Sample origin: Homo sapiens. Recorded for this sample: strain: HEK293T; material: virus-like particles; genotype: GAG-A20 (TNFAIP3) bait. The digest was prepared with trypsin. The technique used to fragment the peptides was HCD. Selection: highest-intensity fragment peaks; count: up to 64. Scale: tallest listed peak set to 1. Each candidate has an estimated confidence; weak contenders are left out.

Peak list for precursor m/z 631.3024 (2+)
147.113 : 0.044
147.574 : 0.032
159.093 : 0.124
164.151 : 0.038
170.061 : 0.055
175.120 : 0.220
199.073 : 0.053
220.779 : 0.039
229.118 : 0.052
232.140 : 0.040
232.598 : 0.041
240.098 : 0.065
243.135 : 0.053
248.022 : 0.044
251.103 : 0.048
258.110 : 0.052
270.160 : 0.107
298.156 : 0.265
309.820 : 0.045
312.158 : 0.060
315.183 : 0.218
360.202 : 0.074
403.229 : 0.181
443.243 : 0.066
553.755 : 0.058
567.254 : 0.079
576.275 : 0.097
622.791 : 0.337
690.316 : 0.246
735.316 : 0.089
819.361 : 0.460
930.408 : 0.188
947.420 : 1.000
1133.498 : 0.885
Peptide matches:
1. KWQENSEQGR, probability 99%
Calculated mass: 1260.5847 Da | Intensity explained: 78% | Source protein: Tumor necrosis factor alpha-induced protein 3 (TNFAIP3, P21580) | Taxon: Homo sapiens | Measured neutral mass: 1260.590 Da | Order not shown by the fragments: S6-E7
Peaks accounted for: W immonium = 159.093; y1+ = 175.120; y2+ = 232.140; QE-H2O internal = 240.098; QE internal = 258.110; b2-NH3+ = 298.156; b2+ = 315.183; y3+ = 360.202; b3+ = 443.243; y9++ = 567.254; y5+ = 576.275; precursor-NH3++ = 622.791; y6+ = 690.316; y7+ = 819.361; y8+ = 947.420; y9+ = 1133.498